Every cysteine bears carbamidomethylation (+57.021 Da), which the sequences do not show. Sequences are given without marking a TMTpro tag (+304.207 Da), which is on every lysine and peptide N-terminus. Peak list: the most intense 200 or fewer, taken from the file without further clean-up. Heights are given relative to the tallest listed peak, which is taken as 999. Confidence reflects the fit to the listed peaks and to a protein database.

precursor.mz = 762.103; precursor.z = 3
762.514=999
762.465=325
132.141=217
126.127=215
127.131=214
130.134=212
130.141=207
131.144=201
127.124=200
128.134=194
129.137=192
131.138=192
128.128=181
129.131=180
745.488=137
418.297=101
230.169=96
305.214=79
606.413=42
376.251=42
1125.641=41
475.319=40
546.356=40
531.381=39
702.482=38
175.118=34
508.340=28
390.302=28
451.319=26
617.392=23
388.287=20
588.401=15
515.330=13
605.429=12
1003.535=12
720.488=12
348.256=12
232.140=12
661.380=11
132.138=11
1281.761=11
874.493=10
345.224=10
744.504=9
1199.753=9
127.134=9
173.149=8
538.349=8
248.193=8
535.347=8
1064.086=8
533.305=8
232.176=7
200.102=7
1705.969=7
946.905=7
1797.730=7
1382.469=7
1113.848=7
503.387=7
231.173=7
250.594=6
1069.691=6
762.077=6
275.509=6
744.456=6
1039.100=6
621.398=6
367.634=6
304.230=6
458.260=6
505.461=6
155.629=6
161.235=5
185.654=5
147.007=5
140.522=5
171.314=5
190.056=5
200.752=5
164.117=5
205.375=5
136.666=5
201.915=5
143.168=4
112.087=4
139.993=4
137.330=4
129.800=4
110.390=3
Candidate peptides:
  AVAAQEEPDKEGK, 0.99
Modifications: only the fixed ones
Formula: C81[13C]21H169N19[15N]6O32
Cleavages seen: 9 of 12
Organism: Mus musculus
Order taken from the database: Q5-E6, P8-D9, K10-E11
Fragment assignments: 451.319 is y1 +K | 508.340 is y2 +G | 1069.691 is y4 +KE | 535.347 is y4(2+) | 1281.761 is y6 +PD | 376.251 is b1 +A | 475.319 is b2 +V | 546.356 is b3 +A | 617.392 is b4 +A | 874.493 is b6 +QE | 1003.535 is b7 +E | 348.256 is a1 | 305.214 is cleaved tag | 126.127 is tag reporter | 127.124 is tag reporter | 127.131 is tag reporter | 127.134 is tag reporter | 128.128 is tag reporter | 128.134 is tag reporter | 129.131 is tag reporter | 129.137 is tag reporter | 130.134 is tag reporter | 130.141 is tag reporter | 131.138 is tag reporter | 131.144 is tag reporter | 132.138 is tag reporter | 132.141 is tag reporter

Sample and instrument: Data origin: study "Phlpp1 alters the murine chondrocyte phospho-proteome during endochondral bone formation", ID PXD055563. This sample is of Mus musculus origin. Conditions of this sample: material: chondrocytes; extract: total protein (unenriched); fraction: 11. The protease here was trypsin. Instrument for these spectra: Orbitrap Fusion Lumos.